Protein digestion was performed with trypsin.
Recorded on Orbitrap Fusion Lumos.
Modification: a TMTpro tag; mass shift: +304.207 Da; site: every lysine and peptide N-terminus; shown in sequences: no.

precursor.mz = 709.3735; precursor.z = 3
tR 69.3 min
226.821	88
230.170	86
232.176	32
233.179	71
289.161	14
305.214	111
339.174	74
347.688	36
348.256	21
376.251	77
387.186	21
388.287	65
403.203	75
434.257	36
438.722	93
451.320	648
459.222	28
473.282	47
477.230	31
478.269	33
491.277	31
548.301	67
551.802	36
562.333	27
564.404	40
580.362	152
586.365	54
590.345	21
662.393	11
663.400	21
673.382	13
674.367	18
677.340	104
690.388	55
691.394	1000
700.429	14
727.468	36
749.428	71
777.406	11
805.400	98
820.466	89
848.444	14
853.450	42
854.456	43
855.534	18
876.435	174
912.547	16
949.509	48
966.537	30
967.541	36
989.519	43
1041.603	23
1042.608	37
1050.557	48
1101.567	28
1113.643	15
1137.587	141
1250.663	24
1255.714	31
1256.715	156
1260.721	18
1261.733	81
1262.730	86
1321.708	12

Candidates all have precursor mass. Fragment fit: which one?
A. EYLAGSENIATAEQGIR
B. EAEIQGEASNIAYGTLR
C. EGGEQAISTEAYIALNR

Option C. Ion matches (b and y): 2 for A, 1 for B and 17 for C.

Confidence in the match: 0.99
Labelled peaks:
876.44 → b6
1137.59 → y10
305.21 → whole tag
677.34 → b4
805.40 → b5
820.47 → y7
749.43 → y6
548.30 → b3
586.37 → y5
1050.56 → y9
949.51 → y8
473.28 → y4
989.52 → b7
434.26 → b1
477.23 → EAYI internal
491.28 → b2
1250.66 → y11
848.44 → a6
289.16 → y2
1321.71 → y12
777.41 → a5